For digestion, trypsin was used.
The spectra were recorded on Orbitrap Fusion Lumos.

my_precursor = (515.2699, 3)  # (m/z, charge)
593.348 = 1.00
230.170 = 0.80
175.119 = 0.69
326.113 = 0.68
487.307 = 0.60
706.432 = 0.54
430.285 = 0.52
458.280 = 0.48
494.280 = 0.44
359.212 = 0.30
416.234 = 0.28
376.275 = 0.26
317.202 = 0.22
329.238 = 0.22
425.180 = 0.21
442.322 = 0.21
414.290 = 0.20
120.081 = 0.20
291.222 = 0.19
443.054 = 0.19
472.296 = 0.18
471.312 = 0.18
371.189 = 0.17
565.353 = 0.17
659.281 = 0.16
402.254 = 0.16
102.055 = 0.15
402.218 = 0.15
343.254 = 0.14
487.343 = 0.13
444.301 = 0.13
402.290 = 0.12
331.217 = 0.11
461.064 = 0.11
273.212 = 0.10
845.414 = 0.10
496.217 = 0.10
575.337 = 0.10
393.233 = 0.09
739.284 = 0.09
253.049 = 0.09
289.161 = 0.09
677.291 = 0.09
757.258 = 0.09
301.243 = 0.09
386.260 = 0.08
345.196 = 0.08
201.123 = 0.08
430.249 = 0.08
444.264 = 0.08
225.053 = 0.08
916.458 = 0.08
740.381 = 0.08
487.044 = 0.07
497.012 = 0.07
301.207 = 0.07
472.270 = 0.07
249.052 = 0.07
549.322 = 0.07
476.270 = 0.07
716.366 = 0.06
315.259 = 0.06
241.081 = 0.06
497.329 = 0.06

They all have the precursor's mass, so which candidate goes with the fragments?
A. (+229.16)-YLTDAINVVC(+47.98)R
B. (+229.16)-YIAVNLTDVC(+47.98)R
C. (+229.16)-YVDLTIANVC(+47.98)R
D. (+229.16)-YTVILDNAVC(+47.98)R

The answer is (+229.16)-YTVILDNAVC(+47.98)R, option D. The b and y ions that match come to 4 for A, 4 for B, 4 for C and 8 for D.

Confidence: high, 90%
Peaks accounted for: 175.12 (y1), 230.17 (intact tag), 326.11 (y2), 393.23 (b1), 425.18 (y3), 476.27 (b2-H2O), 494.28 (b2), 496.22 (y4), 565.35 (a3), 575.34 (b3-H2O), 593.35 (b3), 706.43 (b4)